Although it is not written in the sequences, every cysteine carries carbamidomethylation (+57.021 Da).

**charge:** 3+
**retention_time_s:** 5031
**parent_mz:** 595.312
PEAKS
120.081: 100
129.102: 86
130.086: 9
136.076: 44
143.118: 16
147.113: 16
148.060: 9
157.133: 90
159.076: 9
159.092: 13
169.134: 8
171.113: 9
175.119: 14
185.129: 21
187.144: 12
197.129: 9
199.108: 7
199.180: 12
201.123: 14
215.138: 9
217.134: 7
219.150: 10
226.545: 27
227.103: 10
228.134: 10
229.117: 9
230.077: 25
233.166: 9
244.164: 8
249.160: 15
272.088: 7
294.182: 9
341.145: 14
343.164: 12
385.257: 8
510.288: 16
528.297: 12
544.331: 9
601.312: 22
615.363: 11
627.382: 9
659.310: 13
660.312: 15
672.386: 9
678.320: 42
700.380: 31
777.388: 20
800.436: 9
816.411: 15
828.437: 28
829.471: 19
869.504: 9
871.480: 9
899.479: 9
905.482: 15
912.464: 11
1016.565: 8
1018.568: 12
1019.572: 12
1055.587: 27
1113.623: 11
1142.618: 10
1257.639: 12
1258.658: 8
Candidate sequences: {"AINDLDSPETLAHLFK": "very strong"}
Modifications: none
Molecular formula: C80H126N20O26
Calculated monoisotopic mass: 1782.9152 Da
Bonds covered: 8 of 15
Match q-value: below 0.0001
Measured neutral mass: 1782.914 Da
Peptide ends: one end was not made by the enzyme
Stretches of unproven order: A1-I2, N3-L5, P8-L11, H13-L14
Ion assignments: y1 (147.113); y2 (294.182); y4 (544.331); y5 (615.363); y9 (1055.587); y9²⁺ (528.297); y10 (1142.618); y11 (1257.639); b2 (185.129); y1-H2O (129.102); y1-NH3 (130.086); a2 (157.133); IND internal (343.164); F immonium (120.081)

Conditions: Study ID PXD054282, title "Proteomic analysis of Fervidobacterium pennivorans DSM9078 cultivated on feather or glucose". The sample material stems from Fervidobacterium pennivorans DSM 9078. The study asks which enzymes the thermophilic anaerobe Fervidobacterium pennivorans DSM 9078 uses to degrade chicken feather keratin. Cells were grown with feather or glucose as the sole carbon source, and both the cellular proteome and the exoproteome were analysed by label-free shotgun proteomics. Enzyme used for proteolysis: trypsin. The peptides were measured on Orbitrap Exploris 480.